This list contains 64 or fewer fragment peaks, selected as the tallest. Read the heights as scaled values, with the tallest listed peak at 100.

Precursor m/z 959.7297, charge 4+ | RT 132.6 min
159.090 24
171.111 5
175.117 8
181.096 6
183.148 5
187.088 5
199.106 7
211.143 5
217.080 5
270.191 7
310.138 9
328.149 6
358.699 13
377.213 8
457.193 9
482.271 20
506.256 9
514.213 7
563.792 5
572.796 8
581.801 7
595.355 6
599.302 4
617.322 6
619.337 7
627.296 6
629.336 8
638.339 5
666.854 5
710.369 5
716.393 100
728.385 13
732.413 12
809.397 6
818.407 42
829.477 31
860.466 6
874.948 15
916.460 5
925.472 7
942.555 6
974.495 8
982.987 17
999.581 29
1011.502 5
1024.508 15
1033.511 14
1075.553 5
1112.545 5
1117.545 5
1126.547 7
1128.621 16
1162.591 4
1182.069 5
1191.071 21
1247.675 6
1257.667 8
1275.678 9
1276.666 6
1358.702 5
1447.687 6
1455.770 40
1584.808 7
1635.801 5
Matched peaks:
| m/z | ion |
|---|---|
| 175.117 | y1+ |
| 377.213 | y3+ |
| 506.256 | y4+ |
| 619.337 | y5+ |
| 716.393 | y6+ |
| 358.699 | y6++ |
| 829.477 | y7+ |
| 942.555 | y8+ |
| 999.581 | y9+ |
| 1128.621 | y10+ |
| 1257.667 | y11+ |
| 629.336 | y11++ |
| 1358.702 | y12+ |
| 1455.770 | y13+ |
| 728.385 | y13++ |
| 1584.808 | y14+ |
| 270.191 | b2+ |
| 482.271 | b4+ |
| 595.355 | b5+ |
| 732.413 | b6+ |
| 860.466 | b7+ |
| 1075.553 | b9+ |
| 1162.591 | b10+ |
| 581.801 | b10++ |
| 1275.678 | b11+ |
| 638.339 | b11++ |
| 666.854 | b12++ |
| 710.369 | b13++ |
| 1635.801 | b15+ |
| 818.407 | b15++ |
| 874.948 | b16++ |
| 925.472 | b17++ |
| 617.322 | b17+++ |
| 982.987 | b18++ |
| 1033.511 | b19++ |
| 1126.547 | b20++ |
| 1191.071 | b21++ |
| 1447.687 | b26++ |
| 572.796 | b10-H2O++ |
| 809.397 | b15-H2O++ |
| 916.460 | b17-H2O++ |
| 1024.508 | b19-H2O++ |
| 1117.545 | b20-H2O++ |
| 1182.069 | b21-H2O++ |
| 1247.675 | a11+ |
| 171.111 | IG internal |
| 181.096 | PT-H2O internal |
| 183.148 | IP-CO internal |
| 199.106 | PT internal |
| 211.143 | IP internal |
| 217.080 | TD internal |
| 310.138 | EPT-H2O internal |
| 328.149 | EPT internal |
| 457.193 | EPTE internal |
| 514.213 | PTEEG internal |
| 627.296 | PTEEGL internal |
| 159.090 | imm. W |
Suggested sequence: RIPDLHQNTSIGSTDITDTWEPTEEGLLPLETTR
ID confidence: 0.99
Mass error: -0.4 ppm; Explained intensity: 95%; Cleavages seen: 28 of 33; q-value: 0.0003; Observed mass: 3834.890 Da; Order not shown by the fragments: R1-I2, P3-D4, N8-T9, T14-D15

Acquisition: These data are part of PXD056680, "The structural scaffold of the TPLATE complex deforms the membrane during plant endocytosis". Sample from Arabidopsis thaliana. Digest: trypsin.